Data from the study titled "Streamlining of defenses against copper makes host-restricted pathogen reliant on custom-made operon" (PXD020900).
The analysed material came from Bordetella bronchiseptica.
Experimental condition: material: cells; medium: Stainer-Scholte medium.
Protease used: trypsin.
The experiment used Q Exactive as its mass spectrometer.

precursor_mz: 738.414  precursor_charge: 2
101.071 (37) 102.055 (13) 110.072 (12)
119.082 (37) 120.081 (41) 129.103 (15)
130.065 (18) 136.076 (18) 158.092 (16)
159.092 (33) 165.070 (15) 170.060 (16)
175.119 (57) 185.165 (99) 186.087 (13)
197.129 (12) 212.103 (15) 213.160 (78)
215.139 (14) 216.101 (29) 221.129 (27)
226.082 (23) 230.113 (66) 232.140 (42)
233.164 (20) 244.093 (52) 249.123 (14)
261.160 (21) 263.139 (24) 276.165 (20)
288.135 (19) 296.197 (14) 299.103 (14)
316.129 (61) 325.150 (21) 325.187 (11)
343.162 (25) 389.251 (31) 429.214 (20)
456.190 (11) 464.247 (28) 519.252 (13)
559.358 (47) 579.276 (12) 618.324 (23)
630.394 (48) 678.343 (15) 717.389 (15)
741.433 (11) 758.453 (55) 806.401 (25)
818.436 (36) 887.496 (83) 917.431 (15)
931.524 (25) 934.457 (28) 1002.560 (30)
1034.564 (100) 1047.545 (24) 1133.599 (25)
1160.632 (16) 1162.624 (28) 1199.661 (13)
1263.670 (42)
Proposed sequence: VLTQFEQAGILTR
Match probability: 0.99
Modifications: none
Chemical formula: C66H110N18O20
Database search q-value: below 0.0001
Species: Bordetella bronchiseptica
Precursor neutral mass: 1474.813 Da
Order not shown by the fragments: V1-L2, G9-I10
Fragment annotation: y1 175.119; y2 276.165; y3 389.251; y5 559.358; y6 630.394; y7 758.453; y8 887.496; y9 1034.564; y10 1162.624; y11 1263.670; b2 213.160; y1-17 158.092; y7-17 741.433; b3-18 296.197; a2 185.165; int LT-18 197.129; int TQ-18 212.103; int LT 215.139; int TQ 230.113; Q immonium 101.071; E immonium 102.055; F immonium 120.081
Probable second peptide in the scan: WELLQQVDTSTR, charge 2, m/z 738.38; its peaks: b2 316.129; b3 429.214; y4 464.247; y5 579.276; y6 678.343; y7 806.401; y8 934.457; y9 1047.545; y10 1160.632